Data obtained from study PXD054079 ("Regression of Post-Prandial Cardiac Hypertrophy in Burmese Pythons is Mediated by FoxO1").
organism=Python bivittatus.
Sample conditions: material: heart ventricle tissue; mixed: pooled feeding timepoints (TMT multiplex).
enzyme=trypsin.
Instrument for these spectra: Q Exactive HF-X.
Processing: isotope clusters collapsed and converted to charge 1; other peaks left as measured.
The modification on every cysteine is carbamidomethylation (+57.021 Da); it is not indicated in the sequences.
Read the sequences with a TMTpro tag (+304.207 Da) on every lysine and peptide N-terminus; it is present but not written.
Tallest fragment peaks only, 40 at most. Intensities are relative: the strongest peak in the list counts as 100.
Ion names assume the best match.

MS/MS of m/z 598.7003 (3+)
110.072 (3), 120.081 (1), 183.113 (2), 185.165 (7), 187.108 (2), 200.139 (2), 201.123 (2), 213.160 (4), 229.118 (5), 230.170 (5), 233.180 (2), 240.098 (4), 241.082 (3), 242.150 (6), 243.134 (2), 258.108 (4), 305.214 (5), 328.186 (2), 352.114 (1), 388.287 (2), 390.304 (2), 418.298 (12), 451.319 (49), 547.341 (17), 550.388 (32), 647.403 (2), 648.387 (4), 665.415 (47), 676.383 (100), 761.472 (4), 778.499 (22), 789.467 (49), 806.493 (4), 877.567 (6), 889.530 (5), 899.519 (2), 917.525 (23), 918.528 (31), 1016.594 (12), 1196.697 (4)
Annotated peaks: {"int. VI-CO": 185.165, "int. ID-CO": 201.123, "int. VI": 213.160, "int. ID": 229.118, "int. LQ": 242.150, "int. EL": 243.134, "cleaved tag": 305.214, "int. VID": 328.186, "a(1)+": 390.304, "b(1)+": 418.298, "y(1)+": 451.319, "b(2)+": 547.341, "y(2)+": 550.388, "y(3)-H2O+": 647.403, "a(3)+": 648.387, "y(3)+": 665.415, "b(3)+": 676.383, "y(4)-NH3+": 761.472, "y(4)+": 778.499, "b(4)+": 789.467, "y(5)+": 877.567, "a(5)+": 889.530, "b(5)-H2O+": 899.519, "b(5)+": 917.525, "b(6)+": 1016.594}
Best match: LEELQVIDVK
Probability: 99%
Elemental formula: C69[13C]14H142N14[15N]4O24
Monoisotopic mass: 1793.0795 Da
Precursor error: -0.3 ppm
Explained intensity: 86%
Bonds covered: 9 of 9
Species: Python bivittatus
Observed mass: 1793.079 Da
Order not shown by the fragments: none